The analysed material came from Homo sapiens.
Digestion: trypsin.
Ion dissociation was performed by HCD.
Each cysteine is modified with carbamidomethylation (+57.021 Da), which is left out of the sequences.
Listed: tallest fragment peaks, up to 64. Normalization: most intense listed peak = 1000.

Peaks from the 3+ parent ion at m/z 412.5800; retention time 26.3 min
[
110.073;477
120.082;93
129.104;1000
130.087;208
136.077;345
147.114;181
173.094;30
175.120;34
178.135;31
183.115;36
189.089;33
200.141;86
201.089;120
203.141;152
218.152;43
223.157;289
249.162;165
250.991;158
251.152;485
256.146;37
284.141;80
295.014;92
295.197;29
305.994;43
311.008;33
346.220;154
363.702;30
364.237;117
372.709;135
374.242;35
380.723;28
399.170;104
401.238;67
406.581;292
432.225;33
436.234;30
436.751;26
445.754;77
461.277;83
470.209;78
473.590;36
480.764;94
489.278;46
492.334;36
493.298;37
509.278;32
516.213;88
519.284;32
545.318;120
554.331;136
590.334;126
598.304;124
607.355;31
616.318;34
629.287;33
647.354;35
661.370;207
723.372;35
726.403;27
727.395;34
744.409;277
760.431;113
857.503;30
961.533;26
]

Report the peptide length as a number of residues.
Residues: 10.

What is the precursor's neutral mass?
It is 1234.718 Da, since (m/z − 1.00728) × 3 gives that value.

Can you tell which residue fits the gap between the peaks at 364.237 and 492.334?
The gap comes to 128.097. The residue that fits is lysine (K), residue mass 128.095.

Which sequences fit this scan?
  HLLKPWDAKK (0.90)

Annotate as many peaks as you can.
* 110.07 = Imm-H
* 129.10 = y1-H2O
* 130.09 = y1-NH3
* 147.11 = y1
* 200.14 = int. AK
* 223.16 = a2
* 251.15 = b2
* 256.15 = int. PW-CO
* 284.14 = int. PW
* 295.20 = b5^2
* 363.70 = y6-H2O^2
* 364.24 = b3
* 372.71 = y6^2
* 399.17 = int. PWD
* 406.58 = prec-H2O^3
* 445.75 = b7^2
* 461.28 = y4
* 470.21 = int. PWDA
* 492.33 = b4
* 493.30 = y8^2
* 545.32 = b9^2
* 598.30 = int. PWDAK
* 647.35 = y5
* 726.40 = y6-H2O
* 744.41 = y6
* 961.53 = b8

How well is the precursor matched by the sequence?
The expected m/z is 412.5802, making the error -0.4 ppm.